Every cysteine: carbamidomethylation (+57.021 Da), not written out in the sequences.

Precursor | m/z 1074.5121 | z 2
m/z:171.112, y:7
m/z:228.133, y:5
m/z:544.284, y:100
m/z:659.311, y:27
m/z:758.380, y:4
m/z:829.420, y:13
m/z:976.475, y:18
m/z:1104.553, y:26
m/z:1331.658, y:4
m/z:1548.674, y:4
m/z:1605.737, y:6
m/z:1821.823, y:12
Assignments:
* 171.112 = b2
* 228.133 = b3
* 544.284 = y5
* 659.311 = y6
* 758.380 = y7
* 829.420 = y8
* 976.475 = y9
* 1104.553 = y10
* 1331.658 = y12
* 1605.737 = y15
* 1821.823 = y17
Peptide call: AVGVDTGGCNIQFAVDPTNGR [99%]
Modified residues: only the fixed ones
Chemical formula: C89H142N28O32S
Calculated monoisotopic mass: 2147.0066 Da
Error: +1.4 ppm
Explained intensity: 98%
Bonds covered: 11 of 20
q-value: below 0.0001
Order not fixed by the main ion series: A1-V2, D5-T6, G7-C9, N10-I11, P17-R21

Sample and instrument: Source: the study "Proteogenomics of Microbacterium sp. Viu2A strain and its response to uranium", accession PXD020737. The biological source of the sample is Microbacterium sp. The proteins had been digested by trypsin. Measured on Q Exactive HF.